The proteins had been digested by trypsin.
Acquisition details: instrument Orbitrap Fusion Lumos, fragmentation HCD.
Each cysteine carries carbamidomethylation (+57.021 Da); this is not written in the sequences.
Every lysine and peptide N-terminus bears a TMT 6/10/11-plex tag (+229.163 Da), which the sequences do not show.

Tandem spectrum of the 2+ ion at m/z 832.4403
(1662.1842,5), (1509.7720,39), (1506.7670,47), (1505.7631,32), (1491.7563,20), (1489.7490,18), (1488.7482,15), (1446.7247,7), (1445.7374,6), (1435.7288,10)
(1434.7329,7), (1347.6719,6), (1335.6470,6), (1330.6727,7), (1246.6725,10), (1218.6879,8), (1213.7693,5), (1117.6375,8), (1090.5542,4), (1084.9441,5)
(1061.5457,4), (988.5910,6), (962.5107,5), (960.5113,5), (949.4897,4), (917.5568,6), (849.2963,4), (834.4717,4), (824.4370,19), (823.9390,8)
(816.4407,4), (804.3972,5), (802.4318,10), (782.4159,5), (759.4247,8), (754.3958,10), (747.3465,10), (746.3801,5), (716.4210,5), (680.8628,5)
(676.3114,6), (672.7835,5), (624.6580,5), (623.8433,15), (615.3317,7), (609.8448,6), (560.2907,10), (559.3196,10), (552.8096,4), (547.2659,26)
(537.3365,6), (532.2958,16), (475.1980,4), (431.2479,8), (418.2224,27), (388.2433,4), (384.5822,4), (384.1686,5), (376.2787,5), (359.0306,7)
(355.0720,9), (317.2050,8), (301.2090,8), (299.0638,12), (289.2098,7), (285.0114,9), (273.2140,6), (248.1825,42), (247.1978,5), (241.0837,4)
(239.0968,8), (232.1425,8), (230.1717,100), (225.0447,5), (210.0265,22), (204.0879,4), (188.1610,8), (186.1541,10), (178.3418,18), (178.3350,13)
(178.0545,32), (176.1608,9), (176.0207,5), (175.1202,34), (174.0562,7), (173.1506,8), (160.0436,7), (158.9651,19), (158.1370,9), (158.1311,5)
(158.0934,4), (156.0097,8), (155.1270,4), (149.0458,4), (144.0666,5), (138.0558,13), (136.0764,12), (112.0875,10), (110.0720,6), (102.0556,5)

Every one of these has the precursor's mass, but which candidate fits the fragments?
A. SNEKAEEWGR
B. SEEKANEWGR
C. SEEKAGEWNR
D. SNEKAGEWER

Result: A, SNEKAEEWGR.

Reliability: 99%
Interpreted peaks:
m/z 175.1202: y1
m/z 232.1425: y2
m/z 418.2224: y3
m/z 547.2659: y4
m/z 676.3114: y5
m/z 747.3465: y6
m/z 552.8096: y7²⁺
m/z 317.2050: b1
m/z 431.2479: b2
m/z 560.2907: b3
m/z 917.5568: b4
m/z 988.5910: b5
m/z 1117.6375: b6
m/z 559.3196: b6²⁺
m/z 1246.6725: b7
m/z 623.8433: b7²⁺
m/z 158.0934: y1-NH3
m/z 1330.6727: y9-NH3
m/z 615.3317: b7-NH3²⁺
m/z 289.2098: a1
m/z 532.2958: a3
m/z 1218.6879: a7
m/z 823.9390: parent-NH3²⁺
m/z 102.0556: E immonium
m/z 112.0875: R-NH3 immonium
m/z 230.1717: tag ion